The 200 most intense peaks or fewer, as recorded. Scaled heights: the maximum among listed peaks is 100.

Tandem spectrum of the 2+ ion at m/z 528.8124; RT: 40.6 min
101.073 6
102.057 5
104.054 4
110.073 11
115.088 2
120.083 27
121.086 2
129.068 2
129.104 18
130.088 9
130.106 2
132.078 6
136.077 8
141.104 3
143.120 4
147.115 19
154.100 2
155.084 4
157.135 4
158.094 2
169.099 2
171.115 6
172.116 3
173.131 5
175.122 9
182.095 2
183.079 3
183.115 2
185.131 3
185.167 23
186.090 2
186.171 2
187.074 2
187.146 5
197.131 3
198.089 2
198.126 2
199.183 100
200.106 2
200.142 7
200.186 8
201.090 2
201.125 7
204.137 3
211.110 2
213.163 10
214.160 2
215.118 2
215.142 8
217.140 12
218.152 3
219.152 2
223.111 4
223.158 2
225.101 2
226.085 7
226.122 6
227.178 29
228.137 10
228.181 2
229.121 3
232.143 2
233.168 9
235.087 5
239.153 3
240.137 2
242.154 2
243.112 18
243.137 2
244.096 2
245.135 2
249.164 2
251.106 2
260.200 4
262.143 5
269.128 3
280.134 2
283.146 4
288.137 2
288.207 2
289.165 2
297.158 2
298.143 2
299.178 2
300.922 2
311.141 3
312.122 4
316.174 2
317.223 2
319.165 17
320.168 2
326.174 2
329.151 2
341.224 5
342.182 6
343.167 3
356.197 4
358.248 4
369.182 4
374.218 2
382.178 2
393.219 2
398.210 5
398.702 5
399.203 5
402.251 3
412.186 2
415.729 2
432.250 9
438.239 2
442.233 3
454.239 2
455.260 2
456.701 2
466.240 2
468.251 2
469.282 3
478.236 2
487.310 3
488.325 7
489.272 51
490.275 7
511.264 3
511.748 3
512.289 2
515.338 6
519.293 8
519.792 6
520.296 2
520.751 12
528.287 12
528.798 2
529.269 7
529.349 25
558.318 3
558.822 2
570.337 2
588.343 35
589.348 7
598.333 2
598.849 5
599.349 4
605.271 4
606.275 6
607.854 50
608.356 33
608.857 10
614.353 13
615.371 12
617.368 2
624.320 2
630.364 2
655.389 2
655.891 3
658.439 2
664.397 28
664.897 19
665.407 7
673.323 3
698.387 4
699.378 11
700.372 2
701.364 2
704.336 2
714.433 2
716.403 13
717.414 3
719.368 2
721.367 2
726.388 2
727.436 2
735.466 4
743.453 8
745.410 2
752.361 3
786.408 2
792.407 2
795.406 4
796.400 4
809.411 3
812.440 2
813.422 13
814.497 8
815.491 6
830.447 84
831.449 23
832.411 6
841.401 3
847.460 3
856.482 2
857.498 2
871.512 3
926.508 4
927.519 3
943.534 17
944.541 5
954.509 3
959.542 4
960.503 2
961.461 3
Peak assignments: 101.073 -> imm. Q, 129.104 -> y1-H2O, 130.088 -> y1-NH3, 130.106 -> y1-H2O isotope, 143.120 -> int(GL-CO), 147.115 -> y1, 171.115 -> int(GL), 199.183 -> a2, 200.142 -> int(LN-CO), 200.186 -> a2 isotope, 215.118 -> int(NQ-CO), 227.178 -> b2, 228.137 -> int(LN), 228.181 -> b2 isotope, 243.112 -> int(NQ), 262.143 -> y2, 319.165 -> y3, 320.168 -> y3 isotope, 341.224 -> b3, 342.182 -> int(NQV), 343.167 -> int(GLGD), 356.197 -> int(LNQ), 399.203 -> int(NQVG), 415.729 -> y8++, 432.250 -> y4, 469.282 -> b4, 489.272 -> y5, 490.275 -> y5 isotope, 570.337 -> y6-H2O, 588.343 -> y6, 589.348 -> y6 isotope, 698.387 -> y7-H2O, 699.378 -> y7-NH3, 716.403 -> y7, 812.440 -> y8-H2O, 813.422 -> y8-NH3, 830.447 -> y8, 831.449 -> y8 isotope, 926.508 -> y9-NH3, 927.519 -> y9-NH3 isotope, 943.534 -> y9, 944.541 -> y9 isotope
Best match: LLNQVGLGDK
Confidence: almost certain
Molecular formula: C46H81N13O15
Backbone bonds with an ion: 9 of 9
Order taken from the database: none

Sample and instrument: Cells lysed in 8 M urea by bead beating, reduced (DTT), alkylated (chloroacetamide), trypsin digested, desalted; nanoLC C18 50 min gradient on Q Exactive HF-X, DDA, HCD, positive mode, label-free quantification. The sample: material: bacterial cells; medium: meat simulation medium; time: exponential growth phase. Digest: trypsin. MS instrument: Q Exactive HF-X | fragmentation: HCD.